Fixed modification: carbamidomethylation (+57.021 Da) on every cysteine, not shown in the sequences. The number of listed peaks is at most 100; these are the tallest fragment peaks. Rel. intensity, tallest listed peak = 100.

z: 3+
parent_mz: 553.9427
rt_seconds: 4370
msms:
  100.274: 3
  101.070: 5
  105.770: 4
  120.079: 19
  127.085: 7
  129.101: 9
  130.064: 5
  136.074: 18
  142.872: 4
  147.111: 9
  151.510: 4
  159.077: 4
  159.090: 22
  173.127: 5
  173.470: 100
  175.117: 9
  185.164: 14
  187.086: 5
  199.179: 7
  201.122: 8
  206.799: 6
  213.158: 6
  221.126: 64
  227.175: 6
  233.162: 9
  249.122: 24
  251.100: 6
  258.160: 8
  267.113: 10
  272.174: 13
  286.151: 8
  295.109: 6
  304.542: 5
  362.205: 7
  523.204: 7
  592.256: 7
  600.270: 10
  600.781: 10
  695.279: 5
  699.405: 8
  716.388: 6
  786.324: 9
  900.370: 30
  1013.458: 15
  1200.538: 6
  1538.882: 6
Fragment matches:
120.079  F immonium
159.090  W immonium
175.117  y1
221.126  a2
249.122  b2
362.205  b3
600.270  y9++
786.324  y6
900.370  y7
1013.458  y8
Peptide candidates:
  TFLVWINEEDHTR (near certain, 99%)
Formula: C75H110N20O23; Explained intensity: 37%; Bond coverage: 7 of 12; Measured neutral mass: 1658.806 Da; Stretches of unproven order: T1-F2, E8-T12

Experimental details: Material from Labeo rohita was analysed. Experimental condition: material: intestine tissue; treatment: vehicle (PBS injection); time: 48 hours post infection. Protease for the digest: trypsin. Instrument = Orbitrap Fusion; fragmentation = HCD.